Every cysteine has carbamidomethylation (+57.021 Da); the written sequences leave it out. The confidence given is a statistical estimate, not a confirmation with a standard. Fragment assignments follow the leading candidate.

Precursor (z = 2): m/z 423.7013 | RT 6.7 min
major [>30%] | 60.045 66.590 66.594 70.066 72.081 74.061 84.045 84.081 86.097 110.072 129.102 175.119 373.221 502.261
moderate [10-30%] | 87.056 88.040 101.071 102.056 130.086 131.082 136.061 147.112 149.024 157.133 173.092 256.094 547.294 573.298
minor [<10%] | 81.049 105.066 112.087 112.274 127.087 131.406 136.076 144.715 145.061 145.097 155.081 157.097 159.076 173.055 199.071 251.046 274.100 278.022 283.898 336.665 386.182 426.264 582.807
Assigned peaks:
Imm-P	70.066
y3	373.221
y4	502.261
Imm-T	74.061
Imm-E-H2O	84.045
y1	175.119
Imm-E	102.056
y5	573.298
b3-H2O	256.094
Imm-D	88.040
b3	274.100
y7-H2O²⁺	386.182
a2	145.061
b2	173.055
Imm-R-NH3	112.087
Candidate: GDTAEPTR
Match probability: 0.98
Mods: none | Molecular formula: C33H55N11O15 | Calculated monoisotopic mass: 845.3879 Da | Intensity explained: 38% | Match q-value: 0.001 | From protein: Ribosomal protein S27a (GL50803_0016298, A8BNY1) | Precursor neutral mass: 845.388 Da | Order not fixed by the main ion series: G1-D2, P6-T7

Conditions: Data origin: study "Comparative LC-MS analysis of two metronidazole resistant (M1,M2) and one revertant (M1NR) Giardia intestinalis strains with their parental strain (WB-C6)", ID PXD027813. The specimen is from Giardia lamblia ATCC 50803. Sample details: material: trophozoite cells; medium: TYI-S-33; strain: WB-C6; genotype: parental, metronidazole sensitive. For digestion, trypsin was used. Measured on Q Exactive Plus (HCD).